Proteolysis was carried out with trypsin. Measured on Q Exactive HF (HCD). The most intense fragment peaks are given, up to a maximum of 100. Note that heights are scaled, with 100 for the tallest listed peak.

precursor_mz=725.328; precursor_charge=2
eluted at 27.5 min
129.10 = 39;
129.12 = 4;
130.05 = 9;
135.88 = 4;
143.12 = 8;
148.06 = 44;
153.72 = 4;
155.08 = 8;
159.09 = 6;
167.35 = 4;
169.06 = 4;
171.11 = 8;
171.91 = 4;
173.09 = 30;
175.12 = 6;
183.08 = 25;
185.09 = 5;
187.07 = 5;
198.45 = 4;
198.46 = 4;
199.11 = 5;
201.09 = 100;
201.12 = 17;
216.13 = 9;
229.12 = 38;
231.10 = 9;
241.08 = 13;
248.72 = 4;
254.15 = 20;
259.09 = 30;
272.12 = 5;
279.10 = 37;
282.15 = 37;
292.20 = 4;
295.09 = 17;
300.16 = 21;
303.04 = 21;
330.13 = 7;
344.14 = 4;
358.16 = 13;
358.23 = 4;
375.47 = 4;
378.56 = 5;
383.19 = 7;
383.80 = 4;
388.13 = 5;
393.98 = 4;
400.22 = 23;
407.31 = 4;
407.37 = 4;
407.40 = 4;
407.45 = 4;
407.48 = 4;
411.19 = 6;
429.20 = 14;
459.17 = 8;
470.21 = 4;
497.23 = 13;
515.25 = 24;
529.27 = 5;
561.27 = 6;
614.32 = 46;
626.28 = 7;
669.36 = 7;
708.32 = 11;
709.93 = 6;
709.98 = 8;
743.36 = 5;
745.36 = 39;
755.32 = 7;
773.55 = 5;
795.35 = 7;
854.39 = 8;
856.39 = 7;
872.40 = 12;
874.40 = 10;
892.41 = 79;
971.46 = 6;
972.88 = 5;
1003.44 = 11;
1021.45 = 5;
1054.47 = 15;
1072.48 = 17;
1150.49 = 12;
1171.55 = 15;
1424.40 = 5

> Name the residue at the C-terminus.
The residue is glutamate (E).

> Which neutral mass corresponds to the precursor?
Applying (m/z − 1.00728) × 2 yields 1448.641 Da.

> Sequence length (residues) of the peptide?
The peptide is 13 residues long.

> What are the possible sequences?
EAVEEPSSKDVME, secure

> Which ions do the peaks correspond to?
130.05: y1-H2O, 143.12: internal AV-CO, 148.06: y1, 171.11: internal AV, 173.09: a2, 183.08: b2-H2O, 185.09: internal PS, 201.09: b2, 201.12: internal VE-CO, 216.13: internal SK, 229.12: internal VE, 231.10: internal EE-CO, 241.08: internal EE-H2O, 259.09: internal EE, 272.12: internal PSS, 279.10: y2, 282.15: b3-H2O, 300.16: b3, 358.16: internal VEE, 400.22: internal PSSK, 411.19: b4-H2O, 429.20: b4, 515.25: internal PSSKD, 614.32: internal PSSKDV, 708.32: y6, 795.35: y7, 874.40: y8-H2O, 892.41: y8, 1003.44: y9-H2O, 1021.45: y9, 1054.47: b10-H2O, 1072.48: b10, 1150.49: y10, 1171.55: b11

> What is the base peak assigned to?
m/z 201.09: b2, the first 2 residues (EA), charge 1+.

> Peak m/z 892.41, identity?
Ion y8 is the peak at m/z 892.41: the last 8 residues (PSSKDVME), charge 1+.